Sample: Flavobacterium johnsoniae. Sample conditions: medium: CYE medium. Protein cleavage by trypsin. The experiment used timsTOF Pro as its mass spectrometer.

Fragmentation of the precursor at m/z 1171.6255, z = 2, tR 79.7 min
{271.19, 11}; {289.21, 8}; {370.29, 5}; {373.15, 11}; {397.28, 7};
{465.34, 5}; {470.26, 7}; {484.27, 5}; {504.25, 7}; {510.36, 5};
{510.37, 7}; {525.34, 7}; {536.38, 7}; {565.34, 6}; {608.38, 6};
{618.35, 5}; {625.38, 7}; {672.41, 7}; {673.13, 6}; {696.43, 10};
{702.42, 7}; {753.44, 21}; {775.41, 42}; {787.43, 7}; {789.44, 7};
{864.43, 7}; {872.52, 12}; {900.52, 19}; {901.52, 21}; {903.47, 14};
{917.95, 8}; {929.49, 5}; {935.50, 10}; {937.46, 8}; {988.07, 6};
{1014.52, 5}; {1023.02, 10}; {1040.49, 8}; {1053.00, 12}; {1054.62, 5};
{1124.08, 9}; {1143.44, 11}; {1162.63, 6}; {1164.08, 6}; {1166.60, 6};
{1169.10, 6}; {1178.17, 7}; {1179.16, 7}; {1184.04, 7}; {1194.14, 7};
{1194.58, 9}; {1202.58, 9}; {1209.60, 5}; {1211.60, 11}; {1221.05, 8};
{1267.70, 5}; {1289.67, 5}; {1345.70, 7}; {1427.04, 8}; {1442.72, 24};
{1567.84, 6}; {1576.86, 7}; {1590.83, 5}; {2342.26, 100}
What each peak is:
m/z 775.41: y6
m/z 903.47: y7
m/z 1345.70: y12
m/z 1442.72: y13
m/z 1023.02: y19++
m/z 397.28: b4
m/z 510.36: b5
m/z 625.38: b6
m/z 696.43: b7
m/z 753.44: b8
m/z 900.52: b9
m/z 1267.70: b13
m/z 1567.84: b16
m/z 1014.52: y19-NH3++
m/z 872.52: a9
m/z 1162.63: parent-H2O++
m/z 2342.26: parent
m/z 504.25: int FENL
m/z 901.52: b9 M+1
What it could be: {"IIAVLDAGFPGVNTAQPFENLR": "99%"}
Elemental formula: C107H168N28O31
Calculated monoisotopic mass: 2341.2430 Da
Backbone bonds with an ion: 11 of 21
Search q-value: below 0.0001
From protein: Por secretion system C-terminal sorting domain-containing protein (SAMN05444388_105136, A0A1M5NVC3)
Order not fixed by the main ion series: I1-A3, G11-N13, T14-A15, P17-R22